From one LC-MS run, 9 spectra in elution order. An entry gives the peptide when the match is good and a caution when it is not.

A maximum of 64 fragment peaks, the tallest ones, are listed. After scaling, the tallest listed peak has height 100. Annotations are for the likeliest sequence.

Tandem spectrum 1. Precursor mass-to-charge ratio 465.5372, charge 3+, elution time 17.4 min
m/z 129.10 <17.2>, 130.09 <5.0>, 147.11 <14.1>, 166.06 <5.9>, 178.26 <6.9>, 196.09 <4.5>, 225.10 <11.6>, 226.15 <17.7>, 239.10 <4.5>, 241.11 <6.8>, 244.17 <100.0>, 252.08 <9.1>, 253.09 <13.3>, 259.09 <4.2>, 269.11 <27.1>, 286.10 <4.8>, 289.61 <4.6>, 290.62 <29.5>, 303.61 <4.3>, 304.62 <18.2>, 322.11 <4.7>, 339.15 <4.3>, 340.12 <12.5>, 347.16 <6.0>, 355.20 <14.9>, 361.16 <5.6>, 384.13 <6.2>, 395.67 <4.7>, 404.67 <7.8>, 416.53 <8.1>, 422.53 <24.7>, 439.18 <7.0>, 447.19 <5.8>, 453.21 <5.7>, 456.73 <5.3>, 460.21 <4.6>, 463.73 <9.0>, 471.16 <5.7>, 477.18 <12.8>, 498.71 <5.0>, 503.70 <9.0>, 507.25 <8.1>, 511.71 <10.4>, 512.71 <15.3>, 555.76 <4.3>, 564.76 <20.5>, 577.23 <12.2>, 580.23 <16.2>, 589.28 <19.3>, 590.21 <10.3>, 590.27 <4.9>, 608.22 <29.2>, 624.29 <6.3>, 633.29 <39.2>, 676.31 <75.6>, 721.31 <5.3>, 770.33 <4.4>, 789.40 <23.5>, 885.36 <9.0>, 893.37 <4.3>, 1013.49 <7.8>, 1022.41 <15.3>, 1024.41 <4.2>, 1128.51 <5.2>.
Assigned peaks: nothing assigned
Candidate peptides: unassigned

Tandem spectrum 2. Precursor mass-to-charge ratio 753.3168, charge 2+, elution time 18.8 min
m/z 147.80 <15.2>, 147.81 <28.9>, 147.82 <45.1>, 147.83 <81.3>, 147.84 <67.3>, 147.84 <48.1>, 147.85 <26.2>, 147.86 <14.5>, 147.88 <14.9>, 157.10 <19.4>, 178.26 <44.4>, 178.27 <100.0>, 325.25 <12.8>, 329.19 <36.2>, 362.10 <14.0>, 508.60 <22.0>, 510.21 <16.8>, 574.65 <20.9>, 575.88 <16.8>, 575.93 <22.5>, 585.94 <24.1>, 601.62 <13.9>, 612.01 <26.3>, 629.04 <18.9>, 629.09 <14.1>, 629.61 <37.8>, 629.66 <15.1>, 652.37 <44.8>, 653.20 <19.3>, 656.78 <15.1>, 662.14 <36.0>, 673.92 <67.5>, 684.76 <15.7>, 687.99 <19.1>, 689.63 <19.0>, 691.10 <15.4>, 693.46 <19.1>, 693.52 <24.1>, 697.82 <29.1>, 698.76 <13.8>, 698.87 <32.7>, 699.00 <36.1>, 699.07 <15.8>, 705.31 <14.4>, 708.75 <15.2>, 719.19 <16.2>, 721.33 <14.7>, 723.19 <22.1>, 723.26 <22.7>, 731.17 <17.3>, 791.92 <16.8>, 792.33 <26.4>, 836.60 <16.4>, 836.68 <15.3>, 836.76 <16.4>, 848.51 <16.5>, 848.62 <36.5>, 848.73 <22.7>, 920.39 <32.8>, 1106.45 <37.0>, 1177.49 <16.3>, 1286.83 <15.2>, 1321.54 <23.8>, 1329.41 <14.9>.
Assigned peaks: nothing assigned
Candidate peptides: unassigned

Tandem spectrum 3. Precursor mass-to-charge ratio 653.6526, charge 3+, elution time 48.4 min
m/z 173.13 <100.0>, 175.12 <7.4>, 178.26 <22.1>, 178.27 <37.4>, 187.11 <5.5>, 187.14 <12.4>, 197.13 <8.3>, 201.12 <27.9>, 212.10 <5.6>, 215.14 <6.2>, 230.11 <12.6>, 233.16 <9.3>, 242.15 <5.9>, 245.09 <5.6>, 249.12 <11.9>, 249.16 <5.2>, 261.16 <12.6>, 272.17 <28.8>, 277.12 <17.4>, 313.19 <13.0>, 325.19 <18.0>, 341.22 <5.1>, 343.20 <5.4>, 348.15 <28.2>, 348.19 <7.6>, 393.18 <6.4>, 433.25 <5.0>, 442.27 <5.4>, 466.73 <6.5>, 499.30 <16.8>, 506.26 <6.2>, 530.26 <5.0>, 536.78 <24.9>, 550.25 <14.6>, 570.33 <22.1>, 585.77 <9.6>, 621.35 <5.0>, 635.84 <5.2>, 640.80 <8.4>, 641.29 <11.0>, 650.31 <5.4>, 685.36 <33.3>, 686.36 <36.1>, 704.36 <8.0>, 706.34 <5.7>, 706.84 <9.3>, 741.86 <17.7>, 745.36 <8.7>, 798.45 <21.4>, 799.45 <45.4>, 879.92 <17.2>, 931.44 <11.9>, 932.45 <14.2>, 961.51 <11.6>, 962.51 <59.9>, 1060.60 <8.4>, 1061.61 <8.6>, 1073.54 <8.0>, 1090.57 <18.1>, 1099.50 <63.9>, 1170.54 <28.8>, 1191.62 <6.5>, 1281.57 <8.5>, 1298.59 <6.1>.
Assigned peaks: 1099.50 [y9] | 550.25 [y9 2+] | 1170.54 [y10 +A] | 585.77 [y10 2+] | 1298.59 [y11 +Q] | 706.34 [y12 2+ +L] | 741.86 [y13 2+ +A] | 879.92 [y15 2+ +FE] | 201.12 [b2 +TV] | 348.19 [b3 +F] | 1281.57 [y11-NH3] | 640.80 [y11-H2O 2+] | 641.29 [y11-NH3 2+] | 530.26 [b5-H2O] | 173.13 [a2] | 313.19 [internal ALQ] | 348.15 [internal FEA] | 706.84 [y12 2+ iso1]
Candidate peptides:
1. TVFEALQAPAC[+57.0215]HE[+14.0157]NMVK: 35%

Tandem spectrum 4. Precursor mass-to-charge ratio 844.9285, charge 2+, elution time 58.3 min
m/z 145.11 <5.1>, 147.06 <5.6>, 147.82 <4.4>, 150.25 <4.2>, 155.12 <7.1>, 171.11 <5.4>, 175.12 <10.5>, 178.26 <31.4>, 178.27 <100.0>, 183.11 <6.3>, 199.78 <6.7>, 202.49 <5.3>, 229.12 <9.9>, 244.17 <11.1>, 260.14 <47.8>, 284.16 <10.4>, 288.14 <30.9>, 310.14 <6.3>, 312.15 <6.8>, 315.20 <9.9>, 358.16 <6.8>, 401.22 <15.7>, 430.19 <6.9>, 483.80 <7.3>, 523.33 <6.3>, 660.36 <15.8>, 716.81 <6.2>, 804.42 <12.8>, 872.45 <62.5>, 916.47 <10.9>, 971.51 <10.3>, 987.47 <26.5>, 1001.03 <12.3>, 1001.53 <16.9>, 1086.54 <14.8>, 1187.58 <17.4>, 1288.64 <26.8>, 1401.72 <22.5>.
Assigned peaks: 175.12 [y1 +R] | 660.36 [y6] | 872.45 [y8 +PD] | 987.47 [y9 +D] | 1086.54 [y10 +V] | 1288.64 [y12 +TT] | 1401.72 [y13 +L] | 288.14 [b2 +C[+71.0371]I] | 401.22 [b3 +L] | 147.06 [a1] | 260.14 [a2] | 229.12 [internal ID] | 312.15 [internal VDP]
Candidate peptides:
1. C[+71.0371]ILTTVDPDTGVIDR: 75%

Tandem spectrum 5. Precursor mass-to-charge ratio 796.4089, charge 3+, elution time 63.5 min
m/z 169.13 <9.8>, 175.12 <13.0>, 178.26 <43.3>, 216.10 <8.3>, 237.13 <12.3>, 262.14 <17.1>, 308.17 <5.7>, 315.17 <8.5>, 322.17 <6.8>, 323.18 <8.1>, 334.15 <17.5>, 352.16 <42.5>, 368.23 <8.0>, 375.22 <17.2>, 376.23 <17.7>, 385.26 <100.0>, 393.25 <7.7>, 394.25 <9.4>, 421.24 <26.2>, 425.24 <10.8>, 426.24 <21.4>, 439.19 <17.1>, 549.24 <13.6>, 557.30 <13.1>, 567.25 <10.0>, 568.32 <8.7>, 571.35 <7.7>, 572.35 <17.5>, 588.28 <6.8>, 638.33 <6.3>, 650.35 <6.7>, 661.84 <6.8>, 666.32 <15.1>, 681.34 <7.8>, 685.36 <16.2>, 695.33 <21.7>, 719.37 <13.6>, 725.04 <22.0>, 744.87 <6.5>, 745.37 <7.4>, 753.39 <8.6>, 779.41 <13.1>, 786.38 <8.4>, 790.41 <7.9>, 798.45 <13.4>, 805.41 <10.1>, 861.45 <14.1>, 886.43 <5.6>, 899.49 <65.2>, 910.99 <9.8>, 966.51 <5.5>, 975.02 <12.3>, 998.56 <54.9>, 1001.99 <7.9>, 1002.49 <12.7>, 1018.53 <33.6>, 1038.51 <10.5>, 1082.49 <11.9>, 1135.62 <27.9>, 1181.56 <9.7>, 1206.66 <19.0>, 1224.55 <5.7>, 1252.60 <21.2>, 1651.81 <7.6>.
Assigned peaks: 175.12 [y1 +R] | 385.26 [y3 +PL] | 557.30 [y5 +GD] | 685.36 [y6 +Q] | 798.45 [y7 +L] | 899.49 [y8 +T] | 998.56 [y9 +V] | 1135.62 [y10 +H] | 568.32 [y10 2+] | 1206.66 [y11 +A] | 861.45 [y15 2+] | 910.99 [y16 2+ +V] | 975.02 [y17 2+ +Q] | 1018.53 [y18 2+ +S] | 725.04 [y19 3+ +H] | 352.16 [b3 +DVH] | 439.19 [b4 +S] | 567.25 [b5 +Q] | 666.32 [b6 +V] | 779.41 [b7 +I] | 1082.49 [b9 +C[+57.0215]E[+14.0157]] | 1181.56 [b10 +V] | 1252.60 [b11 +A] | 695.33 [b12 2+ +H] | 744.87 [b13 2+ +V] | 1001.99 [b18 2+] | 368.23 [y3-NH3] | 966.51 [y17-NH3 2+] | 334.15 [b3-H2O] | 549.24 [b5-H2O] | 786.38 [b14-H2O 2+] | 638.33 [a6] | 790.41 [p-H2O 3+] | 216.10 [internal SQ] | 237.13 [internal VH] | 308.17 [internal VAH] | 315.17 [internal SQV] | 745.37 [b13 2+ iso1] | 1002.49 [b18 2+ iso1]
Candidate peptides:
1. DVHSQVIC[+57.0215]E[+14.0157]VAHVTLQGDPLR: 90%

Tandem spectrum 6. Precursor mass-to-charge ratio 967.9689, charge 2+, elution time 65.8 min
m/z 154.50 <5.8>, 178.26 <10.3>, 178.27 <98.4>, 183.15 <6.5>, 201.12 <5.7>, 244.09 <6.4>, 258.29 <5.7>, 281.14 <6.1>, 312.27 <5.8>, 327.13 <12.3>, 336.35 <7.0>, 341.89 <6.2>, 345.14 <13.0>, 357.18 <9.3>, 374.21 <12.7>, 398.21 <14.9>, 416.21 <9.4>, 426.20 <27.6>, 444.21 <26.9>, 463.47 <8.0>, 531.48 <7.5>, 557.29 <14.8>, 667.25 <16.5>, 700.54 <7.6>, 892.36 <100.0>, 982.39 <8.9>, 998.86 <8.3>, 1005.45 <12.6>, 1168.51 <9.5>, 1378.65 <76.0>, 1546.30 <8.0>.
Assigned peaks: 667.25 [y5] | 892.36 [y7 +PQ] | 1005.45 [y8 +I] | 1168.51 [y9 +Y] | 1378.65 [y11 +PL] | 244.09 [b3 +AGD] | 345.14 [b4 +T] | 444.21 [b5 +V] | 557.29 [b6 +I] | 327.13 [b4-H2O] | 426.20 [b5-H2O] | 416.21 [a5] | 201.12 [internal TV] | 374.21 [internal PLY]
Candidate peptides:
1. AGDTVIPLYIPQC[+57.0215]GE[+14.0157]C[+57.0215]K: 85%

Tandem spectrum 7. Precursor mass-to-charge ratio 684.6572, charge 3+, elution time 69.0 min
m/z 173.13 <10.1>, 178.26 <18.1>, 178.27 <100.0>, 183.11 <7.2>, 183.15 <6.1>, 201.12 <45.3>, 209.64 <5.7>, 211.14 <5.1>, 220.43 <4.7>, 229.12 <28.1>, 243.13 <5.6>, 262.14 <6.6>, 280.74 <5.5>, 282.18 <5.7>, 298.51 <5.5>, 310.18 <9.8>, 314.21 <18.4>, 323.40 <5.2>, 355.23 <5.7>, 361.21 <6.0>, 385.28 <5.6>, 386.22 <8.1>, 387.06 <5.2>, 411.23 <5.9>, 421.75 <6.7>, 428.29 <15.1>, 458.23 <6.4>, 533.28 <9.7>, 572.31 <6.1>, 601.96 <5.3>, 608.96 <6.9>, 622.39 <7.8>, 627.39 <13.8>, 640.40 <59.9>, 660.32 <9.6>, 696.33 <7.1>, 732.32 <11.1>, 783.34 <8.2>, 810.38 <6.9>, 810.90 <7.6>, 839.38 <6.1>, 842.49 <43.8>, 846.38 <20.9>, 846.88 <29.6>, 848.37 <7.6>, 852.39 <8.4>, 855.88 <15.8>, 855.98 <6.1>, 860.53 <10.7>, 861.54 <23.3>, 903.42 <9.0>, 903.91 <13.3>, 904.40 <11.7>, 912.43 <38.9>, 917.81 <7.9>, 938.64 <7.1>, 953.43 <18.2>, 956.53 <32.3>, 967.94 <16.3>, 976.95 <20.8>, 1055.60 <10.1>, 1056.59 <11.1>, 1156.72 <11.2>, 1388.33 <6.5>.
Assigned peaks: 262.14 [y2 +DK] | 361.21 [y3 +V] | 660.32 [y6 +PSD] | 855.88 [y14 2+] | 912.43 [y15 2+ +L] | 976.95 [y16 2+ +E] | 229.12 [b2 +VE] | 458.23 [y4-H2O] | 846.88 [y14-H2O 2+] | 903.42 [y15-H2O 2+] | 903.91 [y15-NH3 2+] | 967.94 [y16-H2O 2+] | 411.23 [b4-H2O] | 201.12 [a2] | 314.21 [a3]
Candidate peptides:
1. VELSEQQLQLWPSDVDK with a calcium ion in place of two protons (+37.947 Da); the site is not settled: 40%

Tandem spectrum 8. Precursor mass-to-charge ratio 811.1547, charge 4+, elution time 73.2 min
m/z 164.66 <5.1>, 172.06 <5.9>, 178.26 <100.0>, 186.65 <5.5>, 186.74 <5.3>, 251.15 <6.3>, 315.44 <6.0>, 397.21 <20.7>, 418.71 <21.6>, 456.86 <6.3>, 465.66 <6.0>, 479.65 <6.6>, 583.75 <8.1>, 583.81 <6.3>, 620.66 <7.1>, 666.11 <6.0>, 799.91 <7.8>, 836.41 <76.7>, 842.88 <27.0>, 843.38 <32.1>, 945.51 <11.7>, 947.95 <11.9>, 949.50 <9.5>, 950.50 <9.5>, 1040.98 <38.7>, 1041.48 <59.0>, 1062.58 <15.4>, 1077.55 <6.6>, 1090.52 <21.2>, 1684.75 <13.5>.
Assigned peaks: nothing assigned
Candidate peptides: no peptide assigned

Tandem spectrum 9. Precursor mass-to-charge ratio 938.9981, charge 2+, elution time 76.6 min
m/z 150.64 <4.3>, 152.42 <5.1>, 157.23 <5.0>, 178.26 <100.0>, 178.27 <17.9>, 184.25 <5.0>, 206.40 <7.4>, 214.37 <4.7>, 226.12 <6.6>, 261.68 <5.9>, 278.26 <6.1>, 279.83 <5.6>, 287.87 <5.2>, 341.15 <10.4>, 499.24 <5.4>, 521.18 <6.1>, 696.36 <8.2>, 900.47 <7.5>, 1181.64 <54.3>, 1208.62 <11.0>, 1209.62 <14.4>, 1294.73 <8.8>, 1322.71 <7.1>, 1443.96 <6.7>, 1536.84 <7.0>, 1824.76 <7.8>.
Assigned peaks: 900.47 [y8] | 1181.64 [y11 +PLA] | 1294.73 [y12 +L] | 1536.84 [y14 +EL] | 226.12 [b2 +PQ] | 341.15 [b3 +D] | 696.36 [b6 +ELL]
Candidate peptides:
1. PQDELLPLAGPGSQWLR: 90%

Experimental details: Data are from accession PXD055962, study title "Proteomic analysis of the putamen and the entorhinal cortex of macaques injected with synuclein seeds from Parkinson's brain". Sample conditions: organism: Papio (baboon). The peptides come from proteins digested with trypsin. Spectra were acquired by HCD fragmentation; the instrument was Orbitrap Fusion Lumos.